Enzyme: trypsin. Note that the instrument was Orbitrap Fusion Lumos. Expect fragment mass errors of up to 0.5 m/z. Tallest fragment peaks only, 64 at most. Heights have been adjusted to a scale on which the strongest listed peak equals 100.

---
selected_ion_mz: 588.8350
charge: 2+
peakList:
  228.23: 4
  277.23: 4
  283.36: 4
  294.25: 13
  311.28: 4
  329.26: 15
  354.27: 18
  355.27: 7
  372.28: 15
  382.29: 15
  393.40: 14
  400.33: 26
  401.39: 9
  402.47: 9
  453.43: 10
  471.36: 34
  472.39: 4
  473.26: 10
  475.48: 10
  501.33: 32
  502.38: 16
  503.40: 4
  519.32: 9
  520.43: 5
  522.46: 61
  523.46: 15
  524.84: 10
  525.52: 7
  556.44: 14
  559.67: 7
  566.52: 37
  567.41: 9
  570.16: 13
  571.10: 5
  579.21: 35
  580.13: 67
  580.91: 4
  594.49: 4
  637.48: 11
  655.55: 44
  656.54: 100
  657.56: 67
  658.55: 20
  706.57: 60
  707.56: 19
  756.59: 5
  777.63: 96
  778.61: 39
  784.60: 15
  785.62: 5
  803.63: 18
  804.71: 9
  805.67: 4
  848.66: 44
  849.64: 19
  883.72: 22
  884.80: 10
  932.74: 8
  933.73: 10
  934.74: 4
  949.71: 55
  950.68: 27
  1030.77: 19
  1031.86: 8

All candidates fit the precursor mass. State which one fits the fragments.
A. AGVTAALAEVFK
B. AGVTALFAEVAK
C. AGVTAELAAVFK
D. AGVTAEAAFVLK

A
Ion matches (b and y): 17 for A, 9 for B, 13 for C and 9 for D.

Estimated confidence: very high, 99%
Fragment ions:
m/z 228.23: b3
m/z 277.23: y2-NH3
m/z 294.25: y2
m/z 311.28: b4-H2O
m/z 329.26: b4
m/z 382.29: b5-H2O
m/z 393.40: y3
m/z 400.33: b5
m/z 401.39: b5 13C
m/z 453.43: b6-H2O
m/z 471.36: b6
m/z 472.39: b6 13C
m/z 475.48: y9^2
m/z 522.46: y4
m/z 523.46: y4 13C
m/z 566.52: b7-H2O
m/z 567.41: b7-H2O 13C
m/z 580.13: prec-H2O^2
m/z 637.48: b8-H2O
m/z 655.55: b8
m/z 706.57: y6
m/z 707.56: y6 13C
m/z 756.59: a9
m/z 777.63: y7
m/z 778.61: y7 13C
m/z 784.60: b9
m/z 785.62: b9 13C
m/z 848.66: y8
m/z 849.64: y8 13C
m/z 883.72: b10
m/z 884.80: b10 13C
m/z 949.71: y9
m/z 950.68: y9 13C
m/z 1030.77: b11 or y10-H2O